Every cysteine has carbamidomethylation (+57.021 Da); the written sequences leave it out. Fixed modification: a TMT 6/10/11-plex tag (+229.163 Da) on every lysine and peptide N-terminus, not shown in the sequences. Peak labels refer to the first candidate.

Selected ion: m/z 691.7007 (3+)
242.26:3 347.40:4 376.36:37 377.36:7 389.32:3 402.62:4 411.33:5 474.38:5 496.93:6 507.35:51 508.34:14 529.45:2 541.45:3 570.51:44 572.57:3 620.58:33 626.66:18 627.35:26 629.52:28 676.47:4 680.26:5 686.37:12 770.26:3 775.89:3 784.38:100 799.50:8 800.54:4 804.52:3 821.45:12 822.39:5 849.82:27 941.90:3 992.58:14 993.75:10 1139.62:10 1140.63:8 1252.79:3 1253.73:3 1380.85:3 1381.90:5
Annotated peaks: 376.36 = y1, 507.35 = y2, 347.40 = y3 2+, 821.45 = y4, 411.33 = y4 2+, 541.45 = y6 2+, 992.58 = b6, 496.93 = b6 2+, 1139.62 = b7, 570.51 = b7 2+, 1252.79 = b8, 626.66 = b8 2+, 1380.85 = b9, 784.38 = b10 2+, 849.82 = b11 2+, 676.47 = y3-NH3, 804.52 = y4-NH3, 377.36 = y1 M+1, 508.34 = y2 M+1, 822.39 = y4 M+1, 993.75 = b6 M+1, 1140.63 = b7 M+1
Leading candidate: YQDNLEFLQWMK
Confidence in the match: almost certain, 99%
Elemental formula: C91[13C]8H147N19[15N]2O25S; Precursor mass error: -0.2 ppm; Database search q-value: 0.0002; Protein's organism: Paratrimastix pyriformis; Observed mass: 2072.080 Da; Order not fixed by the main ion series: Y1-E6

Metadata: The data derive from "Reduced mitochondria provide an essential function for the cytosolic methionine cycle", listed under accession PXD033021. Sample origin: Paratrimastix pyriformis. Recorded for this sample: material: cells; tmt channels: differential centrifugation subcellular fractions (LOPIT). Proteins were subjected to digestion with trypsin. These are CID spectra acquired on Orbitrap Fusion. Fragment m/z values are accurate only to about 0.5.